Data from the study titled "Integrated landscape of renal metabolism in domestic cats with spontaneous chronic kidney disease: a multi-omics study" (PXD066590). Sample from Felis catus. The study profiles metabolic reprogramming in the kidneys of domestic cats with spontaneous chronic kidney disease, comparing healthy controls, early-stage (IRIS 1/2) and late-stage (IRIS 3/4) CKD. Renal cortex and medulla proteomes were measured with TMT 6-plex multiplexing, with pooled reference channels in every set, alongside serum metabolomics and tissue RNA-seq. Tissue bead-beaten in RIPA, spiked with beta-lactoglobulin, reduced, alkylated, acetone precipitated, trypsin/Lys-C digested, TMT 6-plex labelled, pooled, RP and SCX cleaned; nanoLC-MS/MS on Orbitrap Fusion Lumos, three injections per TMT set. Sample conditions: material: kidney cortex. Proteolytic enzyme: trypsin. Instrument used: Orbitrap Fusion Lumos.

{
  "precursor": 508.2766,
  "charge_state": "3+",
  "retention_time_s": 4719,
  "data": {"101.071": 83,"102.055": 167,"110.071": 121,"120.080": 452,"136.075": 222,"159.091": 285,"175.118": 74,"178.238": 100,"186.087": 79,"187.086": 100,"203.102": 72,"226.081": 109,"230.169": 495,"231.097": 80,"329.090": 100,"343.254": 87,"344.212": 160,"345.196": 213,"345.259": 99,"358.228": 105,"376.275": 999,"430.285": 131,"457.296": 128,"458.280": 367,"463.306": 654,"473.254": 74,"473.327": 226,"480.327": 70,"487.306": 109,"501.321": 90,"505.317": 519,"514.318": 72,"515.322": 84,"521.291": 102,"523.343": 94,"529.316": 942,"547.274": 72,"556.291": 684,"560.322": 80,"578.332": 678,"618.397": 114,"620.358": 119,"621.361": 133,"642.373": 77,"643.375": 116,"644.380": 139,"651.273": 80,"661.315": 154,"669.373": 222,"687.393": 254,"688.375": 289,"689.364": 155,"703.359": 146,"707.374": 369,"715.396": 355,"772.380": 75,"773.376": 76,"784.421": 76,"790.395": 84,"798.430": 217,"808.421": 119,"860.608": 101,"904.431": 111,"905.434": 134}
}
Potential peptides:
* (tmt)-DIAWTEDSK(tmt) (0.99)
Molecular formula: C62[13C]8H109N13[15N]2O22 | Precursor mass error: -0.1 ppm | Share of listed intensity explained: 49% | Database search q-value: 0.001 | Protein: WD repeat domain 1 (WDR1, A0ABI7ZXA9) | Protein positions: 107-115 | Protein's organism: Felis catus | Precursor neutral mass: 1521.808 Da
Ions assigned: 376.275 = y1, 463.306 = y2, 578.332 = y3, 707.374 = y4, 808.421 = y5, 345.196 = b1, 458.280 = b2, 529.316 = b3, 715.396 = b4, 560.322 = y3-H2O, 689.364 = y4-H2O, 798.430 = b5-H2O, 430.285 = a2, 501.321 = a3, 203.102 = int TE-CO, 231.097 = int TE, 102.055 = E immonium, 159.091 = W immonium, 230.169 = tag ion